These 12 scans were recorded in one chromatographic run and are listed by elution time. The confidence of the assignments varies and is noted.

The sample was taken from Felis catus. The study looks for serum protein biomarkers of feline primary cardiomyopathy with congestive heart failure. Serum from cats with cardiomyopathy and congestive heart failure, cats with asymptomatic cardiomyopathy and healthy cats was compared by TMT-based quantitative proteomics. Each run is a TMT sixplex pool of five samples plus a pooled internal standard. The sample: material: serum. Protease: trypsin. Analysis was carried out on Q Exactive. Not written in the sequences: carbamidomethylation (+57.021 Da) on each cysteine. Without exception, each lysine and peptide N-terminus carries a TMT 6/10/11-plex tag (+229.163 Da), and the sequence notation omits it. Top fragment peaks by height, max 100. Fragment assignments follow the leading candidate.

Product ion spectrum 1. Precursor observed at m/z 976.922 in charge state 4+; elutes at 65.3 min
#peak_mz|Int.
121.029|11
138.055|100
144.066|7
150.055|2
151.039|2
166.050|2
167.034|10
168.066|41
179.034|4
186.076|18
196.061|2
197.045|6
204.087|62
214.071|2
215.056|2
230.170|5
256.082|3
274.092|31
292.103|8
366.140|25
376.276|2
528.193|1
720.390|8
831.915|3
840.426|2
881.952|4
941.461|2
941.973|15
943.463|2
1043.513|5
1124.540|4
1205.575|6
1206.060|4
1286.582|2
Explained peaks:
y1: 376.276
y4: 720.390
b7-17: 943.463
b10-18: 1286.582
oxonium HexNAc fragment: 138.055
oxonium HexNAc fragment: 144.066
oxonium HexNAc-2H2O: 168.066
oxonium HexNAc-H2O: 186.076
oxonium HexNAc: 204.087
oxonium HexHexNAc: 366.140
oxonium Hex2HexNAc: 528.193
Y0(2+): 840.426
Y1(2+): 941.973
Y2(2+): 1043.513
Y3(2+): 1124.540
Y4(2+): 1205.575
whole tag: 230.170
Sequence: SGNWSAQPSCK with an N-glycan of about 2223 Da, composition not settled, taking the precursor as the M+2 isotope peak (0.90)
Observed mass: 3903.659 Da

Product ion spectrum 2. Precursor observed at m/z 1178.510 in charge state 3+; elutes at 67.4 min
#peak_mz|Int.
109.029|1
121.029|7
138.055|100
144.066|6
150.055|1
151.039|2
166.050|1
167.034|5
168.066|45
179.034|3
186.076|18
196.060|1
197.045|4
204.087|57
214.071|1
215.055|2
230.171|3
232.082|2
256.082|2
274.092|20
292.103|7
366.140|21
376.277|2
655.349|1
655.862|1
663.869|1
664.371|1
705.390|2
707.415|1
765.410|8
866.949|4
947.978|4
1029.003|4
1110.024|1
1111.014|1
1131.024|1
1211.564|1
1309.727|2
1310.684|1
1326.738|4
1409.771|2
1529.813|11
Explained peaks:
y1: 376.277
y4: 707.415
oxonium HexNAc fragment: 138.055
oxonium HexNAc fragment: 144.066
oxonium HexNAc-2H2O: 168.066
oxonium HexNAc-H2O: 186.076
oxonium HexNAc: 204.087
oxonium NeuAc-H2O: 274.092
oxonium NeuAc: 292.103
oxonium HexHexNAc: 366.140
Y0(2+): 663.869
Y1(2+): 765.410
Y2(2+): 866.949
Y3(2+): 947.978
Y4(2+): 1029.003
Y5(2+): 1110.024
Y0: 1326.738
Y1: 1529.813
whole tag: 230.171
Y0(2+) isotope: 664.371
Sequence: FN[Glycan:HexNAc4Hex5NeuAc2]ETTEK at M+2 (0.90)
Modifications: an N-glycan of composition HexNAc4Hex5NeuAc2 on N2; Source protein: Albumin domain-containing protein (AFM, A0ABI7XFI2); Observed mass: 3532.508 Da (M+2 peak); Residues the ladder does not order: F1-E3, T4-E6

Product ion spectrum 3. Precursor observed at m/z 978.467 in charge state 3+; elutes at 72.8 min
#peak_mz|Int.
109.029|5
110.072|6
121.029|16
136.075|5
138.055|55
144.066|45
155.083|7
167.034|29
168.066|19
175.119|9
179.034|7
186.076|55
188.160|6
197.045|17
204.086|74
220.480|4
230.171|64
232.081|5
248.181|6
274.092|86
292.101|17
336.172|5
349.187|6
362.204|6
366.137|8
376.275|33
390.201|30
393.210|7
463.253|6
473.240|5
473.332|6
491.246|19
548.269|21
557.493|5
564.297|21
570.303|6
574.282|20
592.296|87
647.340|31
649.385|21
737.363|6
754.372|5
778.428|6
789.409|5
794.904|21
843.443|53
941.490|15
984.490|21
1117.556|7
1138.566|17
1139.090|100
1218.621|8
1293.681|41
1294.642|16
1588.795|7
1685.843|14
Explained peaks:
y1: 376.275
y3: 649.385
y4: 778.428
y5: 941.490
y7(2+): 570.303
y9: 1293.681
y9(2+): 647.340
y12: 1588.795
y12(2+): 794.904
y13(2+): 843.443
b1: 390.201
b2: 491.246
b3: 592.296
b7: 984.490
b9: 1138.566
b2-18: 473.240
b3-18: 574.282
a1: 362.204
a2: 463.253
a3: 564.297
oxonium HexNAc fragment: 138.055
oxonium HexNAc fragment: 144.066
oxonium HexNAc-2H2O: 168.066
oxonium HexNAc-H2O: 186.076
oxonium HexNAc: 204.086
oxonium NeuAc-H2O: 274.092
oxonium NeuAc: 292.101
oxonium HexHexNAc: 366.137
Y0(2+): 1139.090
int(TPPP): 393.210
immonium Y: 136.075
whole tag: 230.171
Sequence: CTTPPPTPGPTYECLK with O-linked sugar of composition HexNAc1Hex1NeuAc1 (+656.228 Da); the site is not settled (0.90)
Observed mass: 2932.379 Da

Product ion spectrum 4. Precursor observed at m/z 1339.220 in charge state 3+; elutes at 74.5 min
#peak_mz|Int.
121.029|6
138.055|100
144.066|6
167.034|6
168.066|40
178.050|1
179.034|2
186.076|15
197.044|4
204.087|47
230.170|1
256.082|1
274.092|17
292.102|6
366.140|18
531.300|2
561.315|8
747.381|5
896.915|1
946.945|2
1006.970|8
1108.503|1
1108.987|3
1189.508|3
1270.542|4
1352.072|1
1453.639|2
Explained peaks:
y4: 561.315
y6: 747.381
b3: 531.300
oxonium HexNAc fragment: 138.055
oxonium HexNAc fragment: 144.066
oxonium HexNAc-2H2O: 168.066
oxonium HexNAc-H2O: 186.076
oxonium HexNAc: 204.087
oxonium NeuAc-H2O: 274.092
oxonium NeuAc: 292.102
oxonium HexHexNAc: 366.140
Y1(2+): 1006.970
Y2(2+): 1108.503
Y3(2+): 1189.508
Y4(2+): 1270.542
whole tag: 230.170
Sequence: VSDEN[Glycan:HexNAc4Hex5NeuAc2]SSDADWVTR at M+1 (0.90)
Modifications: an N-glycan of composition HexNAc4Hex5NeuAc2 on N5; Source protein: Complement factor B (CFB, A0ABI7YSR0); Observed mass: 4014.638 Da (M+1 peak); Residues the ladder does not order: V1-D3, E4-D8, A9-D10, W11-R14

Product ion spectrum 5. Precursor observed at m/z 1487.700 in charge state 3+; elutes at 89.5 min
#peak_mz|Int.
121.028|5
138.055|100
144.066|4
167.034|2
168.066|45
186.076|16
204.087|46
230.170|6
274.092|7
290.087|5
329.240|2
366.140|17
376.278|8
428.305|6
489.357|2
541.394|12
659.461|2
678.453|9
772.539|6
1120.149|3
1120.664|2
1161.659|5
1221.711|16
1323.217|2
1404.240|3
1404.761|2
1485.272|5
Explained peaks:
y1: 376.278
y2: 489.357
y4: 659.461
y5: 772.539
b1: 329.240
b2: 428.305
b3: 541.394
b4: 678.453
oxonium HexNAc fragment: 138.055
oxonium HexNAc fragment: 144.066
oxonium HexNAc-2H2O: 168.066
oxonium HexNAc-H2O: 186.076
oxonium HexNAc: 204.087
oxonium NeuAc-H2O: 274.092
oxonium HexHexNAc: 366.140
Y0(2+): 1120.149
Y1(2+): 1221.711
Y2(2+): 1323.217
Y4(2+): 1485.272
whole tag: 230.170
Sequence: VVLHPNYSNVDIGLIK carrying about 2222 Da of N-glycan of unsettled composition (0.90)
Observed mass: 4460.078 Da

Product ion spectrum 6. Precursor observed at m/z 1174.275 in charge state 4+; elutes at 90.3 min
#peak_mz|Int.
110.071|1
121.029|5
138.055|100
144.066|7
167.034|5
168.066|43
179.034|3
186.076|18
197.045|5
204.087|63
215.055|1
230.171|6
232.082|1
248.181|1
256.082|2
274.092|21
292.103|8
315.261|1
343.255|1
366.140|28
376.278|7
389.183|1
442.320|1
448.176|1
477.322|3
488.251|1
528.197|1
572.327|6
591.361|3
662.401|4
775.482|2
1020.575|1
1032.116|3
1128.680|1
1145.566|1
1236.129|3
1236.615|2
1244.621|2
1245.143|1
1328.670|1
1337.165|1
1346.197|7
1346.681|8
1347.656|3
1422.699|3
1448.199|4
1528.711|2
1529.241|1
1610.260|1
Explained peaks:
y1: 376.278
y2: 477.322
y3: 591.361
y4: 662.401
y5: 775.482
y8: 1020.575
b1: 343.255
b3: 572.327
a1: 315.261
oxonium HexNAc fragment: 138.055
oxonium HexNAc fragment: 144.066
oxonium HexNAc-2H2O: 168.066
oxonium HexNAc-H2O: 186.076
oxonium HexNAc: 204.087
oxonium NeuAc-H2O: 274.092
oxonium NeuAc: 292.103
oxonium HexHexNAc: 366.140
oxonium Hex2HexNAc: 528.197
Y0(2+): 1244.621
Y1(2+): 1346.197
whole tag: 230.171
Sequence: LNDFN[Glycan:HexNAc4Hex5NeuAc2]CTTSSVSSALANTK at M+1 (0.90)
Modifications: an N-glycan of composition HexNAc4Hex5NeuAc2 on N5; Source protein: Histidine-rich glycoprotein (HRG, A0ABI7ZG80); Observed mass: 4693.071 Da (M+1 peak); Residues the ladder does not order: N2-D3, F4-V11, S12-A14

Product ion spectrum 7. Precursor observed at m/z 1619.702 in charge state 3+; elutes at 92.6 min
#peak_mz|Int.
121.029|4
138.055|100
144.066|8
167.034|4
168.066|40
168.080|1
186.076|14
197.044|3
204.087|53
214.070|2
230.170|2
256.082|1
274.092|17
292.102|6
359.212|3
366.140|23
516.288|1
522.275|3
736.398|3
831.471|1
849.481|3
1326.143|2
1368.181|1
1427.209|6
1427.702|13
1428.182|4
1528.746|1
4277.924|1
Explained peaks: none
Sequence: no peptide assigned
Observed mass: 4856.084 Da

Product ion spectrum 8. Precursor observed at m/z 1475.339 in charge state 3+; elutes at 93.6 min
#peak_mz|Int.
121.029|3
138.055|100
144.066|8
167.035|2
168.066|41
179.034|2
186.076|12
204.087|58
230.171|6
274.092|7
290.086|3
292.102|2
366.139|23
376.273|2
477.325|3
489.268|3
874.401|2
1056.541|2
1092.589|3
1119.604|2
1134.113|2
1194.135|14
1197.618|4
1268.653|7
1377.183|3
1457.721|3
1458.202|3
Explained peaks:
y1: 376.273
y2: 477.325
b2: 489.268
b5: 874.401
b8: 1197.618
b9: 1268.653
oxonium HexNAc fragment: 138.055
oxonium HexNAc fragment: 144.066
oxonium HexNAc-2H2O: 168.066
oxonium HexNAc-H2O: 186.076
oxonium HexNAc: 204.087
oxonium NeuAc-H2O: 274.092
oxonium NeuAc: 292.102
oxonium HexHexNAc: 366.139
Y0(2+): 1092.589
Y1(2+): 1194.135
Y4(2+): 1457.721
Sequence: VCPQCPLLAPLN[Glycan:HexNAc4Hex7NeuAc1]DTK at M+2 (0.90)
Modifications: an N-glycan of composition HexNAc4Hex7NeuAc1 on N12; Source protein: Alpha-2-HS-glycoprotein (AHSG, A0ABI7YYG7); Observed mass: 4422.995 Da (M+2 peak); Residues the ladder does not order: V1-C2, P3-C5, P6-L8, P10-D13

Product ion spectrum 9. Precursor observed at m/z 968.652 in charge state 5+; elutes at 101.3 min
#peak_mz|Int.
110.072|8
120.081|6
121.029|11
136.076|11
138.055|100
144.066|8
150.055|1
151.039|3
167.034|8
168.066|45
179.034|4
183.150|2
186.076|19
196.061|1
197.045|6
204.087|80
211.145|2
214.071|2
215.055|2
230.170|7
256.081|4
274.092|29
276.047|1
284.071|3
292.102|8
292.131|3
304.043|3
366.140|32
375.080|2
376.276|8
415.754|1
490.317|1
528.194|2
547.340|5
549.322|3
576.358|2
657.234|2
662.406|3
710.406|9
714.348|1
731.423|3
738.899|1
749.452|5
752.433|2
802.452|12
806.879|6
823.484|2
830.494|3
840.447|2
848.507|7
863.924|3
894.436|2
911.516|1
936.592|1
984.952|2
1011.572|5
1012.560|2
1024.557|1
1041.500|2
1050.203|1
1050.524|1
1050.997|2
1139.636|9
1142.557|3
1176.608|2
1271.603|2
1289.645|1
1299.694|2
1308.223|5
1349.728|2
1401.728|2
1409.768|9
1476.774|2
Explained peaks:
y1: 376.276
y2: 490.317
y3: 547.340
y4: 710.406
y5: 823.484
y7: 1024.557
y12(2+): 738.899
b3: 549.322
b4: 662.406
b6: 848.507
b7: 1011.572
b8: 1139.636
b5-18: 731.423
b6-18: 830.494
oxonium HexNAc fragment: 138.055
oxonium HexNAc fragment: 144.066
oxonium HexNAc-2H2O: 168.066
oxonium HexNAc-H2O: 186.076
oxonium HexNAc: 204.087
oxonium HexHexNAc: 366.140
oxonium Hex2HexNAc: 528.194
Y0(2+): 1308.223
Y1(2+): 1409.768
int(PL-28): 183.150
int(PL): 211.145
int(YQ): 292.131
immonium F: 120.081
immonium Y: 136.076
whole tag: 230.170
Sequence: FATLSVYQPLAGNNSIYGNK plus an N-glycan near 2223 Da; its composition is open, taking the precursor as the M+1 isotope peak (0.90)
Observed mass: 4838.224 Da

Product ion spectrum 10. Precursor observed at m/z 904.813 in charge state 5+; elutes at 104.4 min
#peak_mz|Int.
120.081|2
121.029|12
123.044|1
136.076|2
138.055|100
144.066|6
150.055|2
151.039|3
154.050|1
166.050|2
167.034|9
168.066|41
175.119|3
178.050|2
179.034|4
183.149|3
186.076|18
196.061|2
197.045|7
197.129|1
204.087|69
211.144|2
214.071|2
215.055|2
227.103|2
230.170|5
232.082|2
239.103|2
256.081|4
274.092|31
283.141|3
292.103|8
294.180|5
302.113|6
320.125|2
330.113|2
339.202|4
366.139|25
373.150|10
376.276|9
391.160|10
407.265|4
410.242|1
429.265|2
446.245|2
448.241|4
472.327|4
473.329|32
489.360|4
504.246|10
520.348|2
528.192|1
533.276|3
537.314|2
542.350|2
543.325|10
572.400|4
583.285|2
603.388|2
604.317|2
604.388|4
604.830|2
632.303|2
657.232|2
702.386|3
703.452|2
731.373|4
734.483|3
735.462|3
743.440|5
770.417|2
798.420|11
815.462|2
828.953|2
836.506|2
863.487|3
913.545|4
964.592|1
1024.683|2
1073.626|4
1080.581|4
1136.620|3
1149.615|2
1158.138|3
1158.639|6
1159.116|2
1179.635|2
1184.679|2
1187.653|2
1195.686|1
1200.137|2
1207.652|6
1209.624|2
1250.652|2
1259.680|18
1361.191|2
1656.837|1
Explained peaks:
y1: 175.119
y5: 543.325
y7: 743.440
y9: 913.545
b3: 429.265
b4: 542.350
b5: 702.386
b6: 815.462
oxonium HexNAc fragment: 138.055
oxonium HexNAc fragment: 144.066
oxonium HexNAc-2H2O: 168.066
oxonium HexNAc-H2O: 186.076
oxonium HexNAc: 204.087
oxonium NeuAc-H2O: 274.092
oxonium NeuAc: 292.103
oxonium HexHexNAc: 366.139
oxonium Hex2HexNAc: 528.192
oxonium HexHexNAcNeuAc: 657.232
Y0(2+): 1158.138
Y1(2+): 1259.680
int(LP-28): 183.149
int(LP): 211.144
whole tag: 230.170
Y0(2+) isotope: 1158.639
Sequence: AGALCLSN[Glycan:HexNAc4Hex5NeuAc2]DTGLGLSLPASLR (0.90)
Modifications: an N-glycan of composition HexNAc4Hex5NeuAc2 on N8; Source protein: Alpha-2-macroglobulin (A2M, A0ABI7YCN6); Observed mass: 4519.029 Da; Residues the ladder does not order: A1-A3, S7-L12, G13-L14, S15-L16, P17-L20

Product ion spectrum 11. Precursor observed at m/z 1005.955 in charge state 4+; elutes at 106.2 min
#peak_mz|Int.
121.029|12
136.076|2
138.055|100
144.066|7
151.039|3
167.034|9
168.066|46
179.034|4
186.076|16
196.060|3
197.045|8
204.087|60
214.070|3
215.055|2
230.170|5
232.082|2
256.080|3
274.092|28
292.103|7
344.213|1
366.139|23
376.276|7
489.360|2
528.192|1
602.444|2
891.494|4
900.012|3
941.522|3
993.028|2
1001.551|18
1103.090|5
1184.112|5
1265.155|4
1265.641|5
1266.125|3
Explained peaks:
y1: 376.276
y2: 489.360
y3: 602.444
b1: 344.213
oxonium HexNAc fragment: 138.055
oxonium HexNAc fragment: 144.066
oxonium HexNAc-2H2O: 168.066
oxonium HexNAc-H2O: 186.076
oxonium HexNAc: 204.087
oxonium NeuAc-H2O: 274.092
oxonium NeuAc: 292.103
oxonium HexHexNAc: 366.139
oxonium Hex2HexNAc: 528.192
Y0(2+): 900.012
Y1(2+): 1001.551
Y2(2+): 1103.090
Y3(2+): 1184.112
Y4(2+): 1265.155
whole tag: 230.170
Sequence: NTNFNFTELLK plus an N-glycan near 2222 Da; its composition is open (0.90)
Observed mass: 4019.791 Da

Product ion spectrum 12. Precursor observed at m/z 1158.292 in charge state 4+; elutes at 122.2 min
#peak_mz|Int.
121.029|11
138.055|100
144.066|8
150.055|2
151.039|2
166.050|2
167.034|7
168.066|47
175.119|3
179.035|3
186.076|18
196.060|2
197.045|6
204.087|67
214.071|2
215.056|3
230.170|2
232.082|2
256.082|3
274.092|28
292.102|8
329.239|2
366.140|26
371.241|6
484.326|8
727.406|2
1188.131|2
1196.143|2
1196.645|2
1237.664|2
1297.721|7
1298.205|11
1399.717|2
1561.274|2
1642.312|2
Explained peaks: none
Sequence: unidentified
Observed mass: 4629.139 Da